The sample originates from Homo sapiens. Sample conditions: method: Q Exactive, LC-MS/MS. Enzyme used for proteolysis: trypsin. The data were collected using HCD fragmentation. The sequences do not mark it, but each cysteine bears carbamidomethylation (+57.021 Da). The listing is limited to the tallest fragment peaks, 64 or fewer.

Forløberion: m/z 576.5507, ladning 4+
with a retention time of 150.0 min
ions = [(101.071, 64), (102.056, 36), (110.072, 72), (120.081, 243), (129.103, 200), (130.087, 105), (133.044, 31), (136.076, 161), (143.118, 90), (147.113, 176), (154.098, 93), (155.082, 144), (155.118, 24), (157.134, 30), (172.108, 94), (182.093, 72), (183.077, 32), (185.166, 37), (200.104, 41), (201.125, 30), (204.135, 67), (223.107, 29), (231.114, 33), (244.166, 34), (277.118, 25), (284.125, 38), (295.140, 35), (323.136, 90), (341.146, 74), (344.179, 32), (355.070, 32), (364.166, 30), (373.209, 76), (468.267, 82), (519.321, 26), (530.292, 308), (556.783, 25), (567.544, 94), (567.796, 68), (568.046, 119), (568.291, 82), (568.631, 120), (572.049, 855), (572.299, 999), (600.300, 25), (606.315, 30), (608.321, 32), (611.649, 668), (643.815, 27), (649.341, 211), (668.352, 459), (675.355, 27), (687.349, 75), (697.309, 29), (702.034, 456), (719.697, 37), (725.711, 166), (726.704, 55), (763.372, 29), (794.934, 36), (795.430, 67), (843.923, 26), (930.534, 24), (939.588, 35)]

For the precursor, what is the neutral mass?
It comes to 2302.174 Da, via (m/z − 1.00728) × 4.

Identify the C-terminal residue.
Lysine (K).

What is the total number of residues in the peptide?
Peptide length = 21 residues.

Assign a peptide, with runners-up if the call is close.
QATGIEDGELRRTLQSLACGK 99%

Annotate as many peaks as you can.
m/z 101.071: a1
m/z 102.056: immonium E
m/z 129.103: y1-H2O
m/z 130.087: y1-NH3
m/z 133.044: immonium C(cam)
m/z 147.113: y1
m/z 172.108: a2
m/z 182.093: b2-H2O
m/z 183.077: b2-NH3
m/z 200.104: b2
m/z 201.125: int SL
m/z 204.135: y2
m/z 284.125: b3-NH3
m/z 341.146: b4-NH3
m/z 364.166: y3
m/z 468.267: y12 3+
m/z 530.292: y14 3+
m/z 568.631: y15 3+
m/z 572.049: prec-H2O 4+
m/z 572.299: prec-NH3 4+
m/z 600.300: b6
m/z 611.649: y16 3+
m/z 649.341: y17 3+
m/z 668.352: y18 3+
m/z 702.034: y19 3+
m/z 719.697: b20 3+
m/z 725.711: y20 3+
m/z 763.372: y7
m/z 794.934: y14 2+
m/z 795.430: y14 2+ M+1

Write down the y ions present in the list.
y1, y2, y3, y7, y12, y14, y15, y16, y17, y18, y19 and y20.

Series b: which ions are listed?
b2, b6 and b20.